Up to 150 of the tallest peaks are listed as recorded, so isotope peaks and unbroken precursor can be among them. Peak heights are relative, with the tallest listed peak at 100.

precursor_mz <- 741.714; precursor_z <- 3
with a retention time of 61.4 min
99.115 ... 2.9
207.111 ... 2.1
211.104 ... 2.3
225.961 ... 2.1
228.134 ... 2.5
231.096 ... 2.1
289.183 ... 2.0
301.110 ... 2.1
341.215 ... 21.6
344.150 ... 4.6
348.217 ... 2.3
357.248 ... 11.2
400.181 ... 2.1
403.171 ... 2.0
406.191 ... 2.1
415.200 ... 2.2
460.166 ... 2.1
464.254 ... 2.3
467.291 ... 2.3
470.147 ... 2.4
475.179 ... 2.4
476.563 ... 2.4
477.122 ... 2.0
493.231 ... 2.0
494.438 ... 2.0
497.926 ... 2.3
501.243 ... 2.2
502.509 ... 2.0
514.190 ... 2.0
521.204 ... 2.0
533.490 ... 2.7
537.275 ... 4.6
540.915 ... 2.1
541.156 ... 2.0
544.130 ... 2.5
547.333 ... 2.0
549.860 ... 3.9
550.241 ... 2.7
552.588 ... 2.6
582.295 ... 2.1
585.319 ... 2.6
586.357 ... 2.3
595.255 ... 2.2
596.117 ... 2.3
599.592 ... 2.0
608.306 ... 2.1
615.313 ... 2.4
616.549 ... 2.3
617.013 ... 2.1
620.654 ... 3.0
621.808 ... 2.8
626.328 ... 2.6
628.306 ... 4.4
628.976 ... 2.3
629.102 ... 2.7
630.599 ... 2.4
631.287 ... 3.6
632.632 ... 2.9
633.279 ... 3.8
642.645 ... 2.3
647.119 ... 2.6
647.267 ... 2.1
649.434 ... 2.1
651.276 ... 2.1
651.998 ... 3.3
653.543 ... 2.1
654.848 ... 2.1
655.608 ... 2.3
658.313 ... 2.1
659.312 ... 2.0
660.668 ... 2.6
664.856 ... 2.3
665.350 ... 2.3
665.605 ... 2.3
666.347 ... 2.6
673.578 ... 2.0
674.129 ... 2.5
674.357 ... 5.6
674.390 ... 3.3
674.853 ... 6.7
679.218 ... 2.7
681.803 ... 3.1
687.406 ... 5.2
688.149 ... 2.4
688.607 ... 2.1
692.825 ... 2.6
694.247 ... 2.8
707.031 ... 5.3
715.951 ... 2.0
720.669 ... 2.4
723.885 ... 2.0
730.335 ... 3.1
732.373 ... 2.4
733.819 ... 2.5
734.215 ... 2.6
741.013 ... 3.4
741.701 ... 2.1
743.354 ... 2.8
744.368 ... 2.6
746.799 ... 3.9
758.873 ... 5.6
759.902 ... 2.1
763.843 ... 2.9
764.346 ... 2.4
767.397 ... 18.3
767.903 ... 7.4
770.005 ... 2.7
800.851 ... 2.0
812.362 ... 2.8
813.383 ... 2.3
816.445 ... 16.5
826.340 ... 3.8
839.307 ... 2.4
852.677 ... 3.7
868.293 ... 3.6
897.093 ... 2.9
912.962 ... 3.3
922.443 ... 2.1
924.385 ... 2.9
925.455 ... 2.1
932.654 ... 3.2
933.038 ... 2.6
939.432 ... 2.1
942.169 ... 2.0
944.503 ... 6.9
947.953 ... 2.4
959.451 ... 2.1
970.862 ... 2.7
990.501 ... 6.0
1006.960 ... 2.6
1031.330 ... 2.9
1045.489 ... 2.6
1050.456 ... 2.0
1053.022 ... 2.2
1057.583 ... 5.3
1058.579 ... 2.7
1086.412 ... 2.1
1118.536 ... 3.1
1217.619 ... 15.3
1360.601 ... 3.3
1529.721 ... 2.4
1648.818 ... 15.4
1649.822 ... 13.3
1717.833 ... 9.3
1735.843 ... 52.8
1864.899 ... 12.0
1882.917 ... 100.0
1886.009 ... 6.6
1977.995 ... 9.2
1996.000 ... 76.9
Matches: {"NLLFSDSTKC[Carbamidomethyl]LQETTQPLK": "very strong"}
Modified residues: carbamidomethylation on C10
Chemical formula: C96H159N25O33S
Calculated monoisotopic mass: 2222.1253 Da
Share of listed intensity explained: 55%
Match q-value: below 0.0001
Measured neutral mass: 2222.120 Da
Order not fixed by the main ion series: N1-L2, T8-K9, T15-Q16, P17-K19
Fragment annotation: y3 357.248, y5 586.357, y6 687.406, y7 816.445, y8 944.503, y9 1057.583, y10 1217.619, y12++ 723.885, y13++ 767.397, y14 1648.818, y15 1735.843, y16 1882.917, y16+++ 628.306, y17 1996.000, b2 228.134, b3 341.215, y15-H2O 1717.833, y16-H2O 1864.899, y17-H2O 1977.995, b2-NH3 211.104, internal-ET 231.096, y13++ isotope 767.903, y9 isotope 1058.579, y14 isotope 1649.822

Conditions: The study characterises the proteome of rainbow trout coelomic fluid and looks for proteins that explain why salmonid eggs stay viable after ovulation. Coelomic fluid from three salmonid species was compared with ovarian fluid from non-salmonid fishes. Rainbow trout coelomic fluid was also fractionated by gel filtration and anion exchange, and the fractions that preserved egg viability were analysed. The sample was digested using trypsin. The instrument used was timsTOF Pro.